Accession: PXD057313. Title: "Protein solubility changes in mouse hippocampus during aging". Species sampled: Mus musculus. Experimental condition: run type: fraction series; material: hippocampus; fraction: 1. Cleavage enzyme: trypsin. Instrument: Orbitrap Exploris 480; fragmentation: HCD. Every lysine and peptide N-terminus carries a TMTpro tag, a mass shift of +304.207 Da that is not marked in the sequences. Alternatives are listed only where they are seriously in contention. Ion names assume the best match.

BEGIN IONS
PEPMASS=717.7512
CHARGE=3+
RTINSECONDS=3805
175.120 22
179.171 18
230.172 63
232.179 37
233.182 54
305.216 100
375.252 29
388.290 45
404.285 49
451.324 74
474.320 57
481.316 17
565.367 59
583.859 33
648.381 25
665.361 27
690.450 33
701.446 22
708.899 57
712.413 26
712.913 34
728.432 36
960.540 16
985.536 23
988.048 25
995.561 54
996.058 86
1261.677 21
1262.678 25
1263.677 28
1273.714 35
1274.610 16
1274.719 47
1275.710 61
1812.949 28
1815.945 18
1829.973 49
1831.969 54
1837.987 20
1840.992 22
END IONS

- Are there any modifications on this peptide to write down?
  No.

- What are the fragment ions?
  451.32 (y1 +K) | 565.37 (y2 +N) | 728.43 (y3 +Y) | 985.54 (y5 +EQ) | 404.29 (b1 +V) | 583.86 (b5++) | 648.38 (b6++ +E) | 712.41 (b7++ +Q) | 305.22 (intact tag) | 712.91 (b7++ isotope)

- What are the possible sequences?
    VKNSEEQYNK | firm

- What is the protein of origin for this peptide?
  Exosome RNA helicase MTR4 (Mtrex, Q9CZU3), residues 603 to 612 (other genes whose proteins hold it: 1).

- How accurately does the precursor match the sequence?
  theoretical_mz=717.7457; error=+7.6 ppm.

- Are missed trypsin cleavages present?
  Missed cleavage count: 1; located after K2.